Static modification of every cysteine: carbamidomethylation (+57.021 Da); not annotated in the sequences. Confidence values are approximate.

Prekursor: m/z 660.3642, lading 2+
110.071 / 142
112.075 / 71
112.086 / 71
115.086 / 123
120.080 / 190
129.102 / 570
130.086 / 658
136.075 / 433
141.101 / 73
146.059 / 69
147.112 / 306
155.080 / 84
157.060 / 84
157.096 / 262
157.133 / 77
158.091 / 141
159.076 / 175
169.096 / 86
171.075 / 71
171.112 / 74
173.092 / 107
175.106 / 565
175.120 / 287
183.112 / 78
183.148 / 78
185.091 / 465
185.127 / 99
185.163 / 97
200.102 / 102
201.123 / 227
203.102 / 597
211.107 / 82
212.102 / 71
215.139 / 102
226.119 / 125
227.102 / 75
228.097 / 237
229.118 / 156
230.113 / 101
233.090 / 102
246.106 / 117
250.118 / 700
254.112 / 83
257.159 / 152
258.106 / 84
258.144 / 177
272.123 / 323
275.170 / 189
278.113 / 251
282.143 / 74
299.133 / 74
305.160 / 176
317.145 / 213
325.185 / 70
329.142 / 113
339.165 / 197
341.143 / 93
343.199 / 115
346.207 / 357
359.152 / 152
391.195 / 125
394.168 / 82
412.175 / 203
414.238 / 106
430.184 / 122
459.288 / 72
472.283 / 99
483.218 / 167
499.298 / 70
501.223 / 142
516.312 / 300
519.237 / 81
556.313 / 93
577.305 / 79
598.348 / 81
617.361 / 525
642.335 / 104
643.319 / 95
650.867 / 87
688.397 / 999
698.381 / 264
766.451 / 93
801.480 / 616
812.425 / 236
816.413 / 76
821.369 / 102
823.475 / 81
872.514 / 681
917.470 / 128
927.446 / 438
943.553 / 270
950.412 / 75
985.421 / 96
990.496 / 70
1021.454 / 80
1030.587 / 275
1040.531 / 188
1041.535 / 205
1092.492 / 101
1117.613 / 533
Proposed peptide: TTSSAAIATGLAQK [99%]
Mods: none
Elemental formula: C55H98N16O21
Calculated monoisotopic mass: 1318.7092 Da
Cleavages seen: 12 of 13
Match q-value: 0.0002
Neutral mass: 1318.714 Da
Residues whose order the peaks leave open: none
Interpreted peaks:
129.102: y1-H2O+
130.086: y1-NH3+
147.112: y1+
155.080: int AT-H2O
157.133: int AI-CO
159.076: int SA
171.112: int GL
173.092: int AT
175.106: a2+
185.091: b2-H2O+
185.127: int AI
200.102: int AQ
203.102: b2+
212.102: int SAA-H2O
228.097: int SSA-H2O
230.113: int SAA
246.106: int SSA
257.159: y2-H2O+
258.144: y2-NH3+
272.123: b3-H2O+
275.170: y2+
317.145: int SSAA
343.199: int SAAI
346.207: y3+
359.152: b4-H2O+
459.288: y4+
472.283: y10++
501.223: b6-H2O+
516.312: y5+
519.237: b6+
617.361: y6+
688.397: y7+
801.480: y8+
872.514: y9+
943.553: y10+
1030.587: y11+
1117.613: y12+

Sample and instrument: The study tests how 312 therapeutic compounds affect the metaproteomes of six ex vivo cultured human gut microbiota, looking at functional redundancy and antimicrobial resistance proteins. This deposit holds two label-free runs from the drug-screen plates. Proteins were cut into peptides with trypsin. Precursors were fragmented using HCD; instrument: Orbitrap Exploris 480.